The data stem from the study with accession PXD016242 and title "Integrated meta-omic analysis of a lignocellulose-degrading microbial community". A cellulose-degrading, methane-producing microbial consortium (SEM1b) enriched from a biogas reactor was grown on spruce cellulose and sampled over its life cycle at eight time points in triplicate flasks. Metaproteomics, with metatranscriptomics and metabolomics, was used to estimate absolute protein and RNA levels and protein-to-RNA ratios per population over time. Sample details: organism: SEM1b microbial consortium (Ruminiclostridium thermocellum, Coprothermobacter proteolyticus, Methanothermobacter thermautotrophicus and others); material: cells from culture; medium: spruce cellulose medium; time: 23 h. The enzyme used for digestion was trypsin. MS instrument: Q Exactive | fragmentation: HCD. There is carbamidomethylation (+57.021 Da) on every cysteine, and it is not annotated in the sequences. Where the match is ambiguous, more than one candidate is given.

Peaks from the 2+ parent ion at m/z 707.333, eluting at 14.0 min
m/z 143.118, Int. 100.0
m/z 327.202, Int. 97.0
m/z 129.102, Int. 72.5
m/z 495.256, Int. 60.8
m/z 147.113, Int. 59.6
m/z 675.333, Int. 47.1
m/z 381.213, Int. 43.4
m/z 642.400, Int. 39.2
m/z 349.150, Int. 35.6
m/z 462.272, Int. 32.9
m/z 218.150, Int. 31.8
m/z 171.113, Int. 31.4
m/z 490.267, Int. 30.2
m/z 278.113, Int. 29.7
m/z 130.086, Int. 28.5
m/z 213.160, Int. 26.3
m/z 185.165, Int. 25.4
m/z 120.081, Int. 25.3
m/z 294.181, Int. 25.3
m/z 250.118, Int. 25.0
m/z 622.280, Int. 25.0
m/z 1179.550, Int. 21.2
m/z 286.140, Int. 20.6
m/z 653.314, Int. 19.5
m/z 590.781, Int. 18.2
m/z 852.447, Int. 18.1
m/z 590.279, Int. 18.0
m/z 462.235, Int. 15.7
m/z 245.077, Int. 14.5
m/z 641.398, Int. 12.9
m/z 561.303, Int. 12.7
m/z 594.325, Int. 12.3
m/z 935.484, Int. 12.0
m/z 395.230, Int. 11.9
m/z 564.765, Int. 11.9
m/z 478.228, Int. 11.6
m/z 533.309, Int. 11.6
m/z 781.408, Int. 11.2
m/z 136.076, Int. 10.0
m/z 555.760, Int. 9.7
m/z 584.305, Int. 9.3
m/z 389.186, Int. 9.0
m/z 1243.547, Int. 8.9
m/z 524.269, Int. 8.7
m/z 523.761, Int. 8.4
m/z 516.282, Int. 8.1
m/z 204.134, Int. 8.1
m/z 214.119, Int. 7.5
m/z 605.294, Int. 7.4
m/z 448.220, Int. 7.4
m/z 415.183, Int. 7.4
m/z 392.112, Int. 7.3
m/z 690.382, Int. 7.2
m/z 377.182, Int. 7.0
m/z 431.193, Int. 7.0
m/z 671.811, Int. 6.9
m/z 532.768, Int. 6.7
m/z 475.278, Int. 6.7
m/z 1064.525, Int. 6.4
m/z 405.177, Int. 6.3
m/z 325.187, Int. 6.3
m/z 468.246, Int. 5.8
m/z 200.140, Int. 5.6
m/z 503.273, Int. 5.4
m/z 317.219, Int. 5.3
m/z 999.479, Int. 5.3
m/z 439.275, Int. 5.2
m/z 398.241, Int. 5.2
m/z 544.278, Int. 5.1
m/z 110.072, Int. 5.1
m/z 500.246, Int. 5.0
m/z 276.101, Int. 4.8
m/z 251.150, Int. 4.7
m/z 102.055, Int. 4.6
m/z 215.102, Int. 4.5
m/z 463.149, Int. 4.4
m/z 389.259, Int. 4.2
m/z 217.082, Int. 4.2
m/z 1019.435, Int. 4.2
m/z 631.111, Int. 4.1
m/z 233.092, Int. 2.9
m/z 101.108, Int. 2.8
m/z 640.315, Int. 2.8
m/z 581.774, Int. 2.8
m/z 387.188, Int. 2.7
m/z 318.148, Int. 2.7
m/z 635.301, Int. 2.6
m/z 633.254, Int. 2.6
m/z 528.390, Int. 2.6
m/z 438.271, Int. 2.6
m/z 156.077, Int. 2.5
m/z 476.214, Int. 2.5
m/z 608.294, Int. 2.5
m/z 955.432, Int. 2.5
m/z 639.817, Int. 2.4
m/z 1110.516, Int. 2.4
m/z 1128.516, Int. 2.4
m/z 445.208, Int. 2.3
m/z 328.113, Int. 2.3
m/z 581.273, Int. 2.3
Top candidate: AVDEM(ox)AKEETFK
Est. probability: 0.99
Modified residues: oxidation on M5
Elemental formula: C60H96N14O23S
Calculated monoisotopic mass: 1412.6493 Da
Explained intensity: 47%
Bonds covered: 11 of 11
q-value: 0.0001
Organism: Acetivibrio thermocellus
Neutral mass: 1412.651 Da
Order not shown by the fragments: none
Fragment annotation: [(143.118, "a2"), (129.102, "y1-18"), (147.113, "y1"), (675.333, "parent-64(2+)"), (171.113, "b2"), (130.086, "y1-17"), (120.081, "imm F"), (294.181, "y2"), (622.280, "y10(2+)"), (1179.550, "y10-64"), (286.140, "b3"), (653.314, "y5"), (590.781, "y10-64(2+) 13C"), (852.447, "y7"), (590.279, "y10-64(2+)"), (935.484, "y8-64"), (395.230, "y3"), (564.765, "y9(2+)"), (781.408, "y6"), (555.760, "y9-18(2+)"), (1243.547, "y10"), (524.269, "y4"), (415.183, "b4"), (392.112, "int(DEM(ox))"), (671.811, "y11(2+)"), (532.768, "y9-64(2+)"), (1064.525, "y9-64"), (468.246, "y8-64(2+)"), (999.479, "y8"), (500.246, "y8(2+)"), (102.055, "imm E"), (463.149, "int(DEM(ox)A)"), (1019.435, "b9"), (101.108, "imm K"), (640.315, "y11-64(2+) 13C"), (387.188, "a4"), (635.301, "y5-18"), (633.254, "b6"), (476.214, "int(EM(ox)AK)"), (955.432, "b9-64"), (639.817, "y11-64(2+)"), (1110.516, "y9-18"), (1128.516, "y9")]